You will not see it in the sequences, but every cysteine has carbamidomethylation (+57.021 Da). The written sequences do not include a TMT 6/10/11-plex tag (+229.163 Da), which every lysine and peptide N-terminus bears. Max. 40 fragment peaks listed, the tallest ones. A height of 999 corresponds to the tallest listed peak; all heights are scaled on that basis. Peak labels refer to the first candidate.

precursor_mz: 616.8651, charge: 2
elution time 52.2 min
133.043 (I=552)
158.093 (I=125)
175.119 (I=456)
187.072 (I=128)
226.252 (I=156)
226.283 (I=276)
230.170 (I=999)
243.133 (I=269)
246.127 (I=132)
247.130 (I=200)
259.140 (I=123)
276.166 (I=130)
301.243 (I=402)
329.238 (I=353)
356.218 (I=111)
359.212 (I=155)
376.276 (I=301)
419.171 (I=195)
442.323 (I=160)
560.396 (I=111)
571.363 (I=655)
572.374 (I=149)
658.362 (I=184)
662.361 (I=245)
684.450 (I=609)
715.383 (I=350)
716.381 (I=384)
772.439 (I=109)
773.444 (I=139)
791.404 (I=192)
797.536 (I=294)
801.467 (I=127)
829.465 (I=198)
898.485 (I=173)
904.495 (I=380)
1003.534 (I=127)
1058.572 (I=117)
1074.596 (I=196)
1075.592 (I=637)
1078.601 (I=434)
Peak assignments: 230.170 (tag ion), 571.363 (b3), 684.450 (b4), 133.043 (imm. C(cam)), 175.119 (y1), 301.243 (a1), 904.495 (y7), 329.238 (b1), 797.536 (b5), 662.361 (y5), 419.171 (y3-17), 791.404 (y6), 442.323 (b2), 276.166 (y2), 158.093 (y1-17), 259.140 (y2-17), 356.218 (int. LEL)
Potential peptides:
- VLELICTR, 0.99
Chemical formula: C51[13C]4H98N13[15N]O15S
Calculated mass: 1231.7161 Da
Intensity explained: 54%
Species: Homo sapiens
Precursor neutral mass: 1231.716 Da

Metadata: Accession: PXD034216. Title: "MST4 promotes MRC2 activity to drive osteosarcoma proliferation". The sample was obtained from Homo sapiens. Experimental condition: strain: SaOS-2; material: osteosarcoma cells; tmt mix: MST4 overexpression and empty vector control, three replicates each. For digestion, trypsin was used. How were the spectra acquired? On Orbitrap Fusion, using HCD.